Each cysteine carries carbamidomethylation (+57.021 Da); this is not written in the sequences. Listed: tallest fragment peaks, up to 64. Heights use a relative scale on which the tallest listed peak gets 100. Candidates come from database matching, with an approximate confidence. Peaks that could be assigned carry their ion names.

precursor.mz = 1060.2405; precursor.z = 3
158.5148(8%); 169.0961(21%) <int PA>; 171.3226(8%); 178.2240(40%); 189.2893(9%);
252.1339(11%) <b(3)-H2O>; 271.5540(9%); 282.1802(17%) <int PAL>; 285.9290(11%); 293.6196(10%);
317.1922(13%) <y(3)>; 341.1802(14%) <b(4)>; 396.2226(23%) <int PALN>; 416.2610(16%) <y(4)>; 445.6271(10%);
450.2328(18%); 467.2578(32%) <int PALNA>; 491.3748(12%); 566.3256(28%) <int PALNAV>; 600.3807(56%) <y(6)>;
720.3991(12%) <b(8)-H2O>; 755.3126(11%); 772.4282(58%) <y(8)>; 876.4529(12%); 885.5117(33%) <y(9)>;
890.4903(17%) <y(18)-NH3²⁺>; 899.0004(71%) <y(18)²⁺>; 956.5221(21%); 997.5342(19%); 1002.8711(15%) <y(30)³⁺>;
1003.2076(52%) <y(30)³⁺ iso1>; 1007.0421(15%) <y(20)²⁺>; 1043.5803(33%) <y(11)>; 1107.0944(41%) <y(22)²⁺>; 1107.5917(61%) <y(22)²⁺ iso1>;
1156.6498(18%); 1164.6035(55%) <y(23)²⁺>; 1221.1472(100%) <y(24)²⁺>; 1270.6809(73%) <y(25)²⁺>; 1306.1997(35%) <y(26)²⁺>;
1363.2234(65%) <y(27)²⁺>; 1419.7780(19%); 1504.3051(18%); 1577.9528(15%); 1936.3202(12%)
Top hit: ATPALNAVLDSLTDQRGAEVLSALGDALVAAR (99%)
Precursor error: +0.1 ppm
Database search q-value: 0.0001
Neutral mass: 3177.700 Da

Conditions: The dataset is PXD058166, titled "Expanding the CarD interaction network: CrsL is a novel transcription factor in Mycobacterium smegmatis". Species sampled: Mycolicibacterium smegmatis. Experimental condition: material: cells; genotype: ApeB-FLAG; treatment: anhydrotetracycline induction; dose: 10 ng/mL anhydrotetracycline; time: stationary phase (24 h); medium: Middlebrook 7H9 with 0.2% glycerol and 0.05% Tween 80; extract: anti-FLAG immunoprecipitation eluate. Digestion was done with trypsin. The spectra come from Orbitrap Fusion Lumos, and fragmentation was by HCD.